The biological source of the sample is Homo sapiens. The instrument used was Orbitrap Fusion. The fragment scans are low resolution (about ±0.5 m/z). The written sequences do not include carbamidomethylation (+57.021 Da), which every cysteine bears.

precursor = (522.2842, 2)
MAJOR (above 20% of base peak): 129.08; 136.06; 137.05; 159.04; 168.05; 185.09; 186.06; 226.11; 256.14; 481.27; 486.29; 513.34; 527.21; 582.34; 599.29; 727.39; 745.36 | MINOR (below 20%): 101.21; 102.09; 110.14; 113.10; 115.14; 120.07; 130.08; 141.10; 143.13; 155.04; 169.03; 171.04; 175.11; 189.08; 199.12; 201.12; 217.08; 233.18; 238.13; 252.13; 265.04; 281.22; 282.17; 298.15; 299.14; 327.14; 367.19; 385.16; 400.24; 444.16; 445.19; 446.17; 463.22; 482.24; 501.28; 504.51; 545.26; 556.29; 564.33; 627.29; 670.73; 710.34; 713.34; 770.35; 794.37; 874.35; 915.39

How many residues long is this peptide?
Its length is 9 residues.

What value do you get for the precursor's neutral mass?
The calculation (m/z − 1.00728) × 2 returns 1042.554 Da.

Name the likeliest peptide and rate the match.
QGLYTPQTK[Label:13C(6)15N(2)]
Estimated probability: 99%
Alternatives: n/a

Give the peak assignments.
{"155.04": "y1", "256.14": "y2", "481.27": "y4", "582.34": "y5", "745.36": "y6", "915.39": "y8", "186.06": "b2", "299.14": "b3", "238.13": "y2-18", "367.19": "y3-17", "463.22": "y4-18", "564.33": "y5-18", "168.05": "b2-18", "281.22": "b3-18", "282.17": "b3-17", "444.16": "b4-18", "545.26": "b5-18", "770.35": "b7-18", "513.34": "precursor-18^2", "136.06": "Y immonium", "482.24": "y4 isotope"}

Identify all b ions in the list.
b2 and b3.